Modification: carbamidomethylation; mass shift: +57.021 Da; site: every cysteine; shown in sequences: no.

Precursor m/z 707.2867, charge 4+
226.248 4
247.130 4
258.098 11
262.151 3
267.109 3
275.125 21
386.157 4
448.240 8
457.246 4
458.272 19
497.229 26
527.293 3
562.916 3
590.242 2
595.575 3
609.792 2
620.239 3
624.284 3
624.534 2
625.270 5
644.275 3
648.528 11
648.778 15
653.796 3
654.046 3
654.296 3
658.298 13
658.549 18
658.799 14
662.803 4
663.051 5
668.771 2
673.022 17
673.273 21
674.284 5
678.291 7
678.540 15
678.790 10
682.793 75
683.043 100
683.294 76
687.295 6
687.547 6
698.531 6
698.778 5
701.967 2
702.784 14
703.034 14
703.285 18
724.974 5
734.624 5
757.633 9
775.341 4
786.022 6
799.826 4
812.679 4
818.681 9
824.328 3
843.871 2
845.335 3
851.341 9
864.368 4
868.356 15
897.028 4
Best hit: HHESEYGTTHSEDRS[Phospho]PRDS[Phospho]PVSR (prob. 0.85) or anything else (prob. 0.15)
PTMs: phosphorylation on S15 and phosphorylation on S19 | Mass error: -0.5 ppm | Intensity explained: 68% | Backbone bonds with an ion: 9 of 22 | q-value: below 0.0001 | Residues whose order the peaks leave open: E3-E5, Y6-T9, S11-S15, P16-D18, P20-V21, S22-R23
Labelled peaks: p-H3PO4++++ M+1 at 683.043, p-H3PO4++++ M+2 at 683.294, p-H3PO4++++ at 682.793, y8++ at 497.229, b2+ at 275.125, y22++++ M+1 at 673.273, y4+ at 458.272, p-NH3++++ M+1 at 703.285, y22++++ at 673.022, b15-H3PO4++ at 868.356, p-H2O++++ at 702.784, p-NH3++++ at 703.034, y21+++ at 851.341, y8-H3PO4++ at 448.240, y5+ at 625.270, b18+++ at 734.624, y13-H3PO4++ at 775.341, b3-H2O+ at 386.157, a2+ at 247.130, y22+++ at 897.028, y13++ at 824.328, y5-H3PO4+ at 527.293, y2+ at 262.151, y14+++ at 595.575, b5+ at 620.239, y14-H3PO4++ at 843.871, y10-H3PO4++ at 609.792, b10++ at 590.242

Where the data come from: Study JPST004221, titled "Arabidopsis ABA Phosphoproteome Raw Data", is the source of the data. Species of origin: Arabidopsis thaliana. Conditions of this sample: strain: Col-0; genotype: wild type; material: shoot; treatment: abscisic acid (ABA); dose: 50 µM; time: 90 min; extract: phosphopeptide enrichment (HAMMOC). The enzyme used for digestion was trypsin. Instrument: Q Exactive; fragmentation: HCD.